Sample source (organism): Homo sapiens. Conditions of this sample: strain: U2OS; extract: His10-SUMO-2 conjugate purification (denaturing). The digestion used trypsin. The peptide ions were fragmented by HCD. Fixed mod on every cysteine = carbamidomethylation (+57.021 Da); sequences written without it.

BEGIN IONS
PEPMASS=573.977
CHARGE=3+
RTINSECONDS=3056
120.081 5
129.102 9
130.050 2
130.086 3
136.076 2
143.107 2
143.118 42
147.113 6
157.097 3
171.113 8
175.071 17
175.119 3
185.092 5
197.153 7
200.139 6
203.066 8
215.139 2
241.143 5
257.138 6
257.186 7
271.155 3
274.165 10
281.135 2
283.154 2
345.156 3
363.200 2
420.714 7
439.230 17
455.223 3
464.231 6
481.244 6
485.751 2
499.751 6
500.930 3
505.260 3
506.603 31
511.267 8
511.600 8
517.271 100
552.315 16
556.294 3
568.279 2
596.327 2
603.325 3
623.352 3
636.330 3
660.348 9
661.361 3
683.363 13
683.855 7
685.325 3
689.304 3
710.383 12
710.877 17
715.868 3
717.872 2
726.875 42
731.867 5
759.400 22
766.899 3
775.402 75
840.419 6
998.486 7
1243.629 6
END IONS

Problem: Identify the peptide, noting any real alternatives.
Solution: GIPSTRVPSDSAITYR
ID confidence: 0.90

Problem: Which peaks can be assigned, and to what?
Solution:
mz,ion
175.119,y1
439.230,y3
552.315,y4
623.352,y5
710.383,y6
683.363,y12^2
726.875,y13^2
775.402,y14^2
517.271,y14^3
171.113,b2
717.872,y13-H2O^2
143.118,a2
136.076,imm(Y)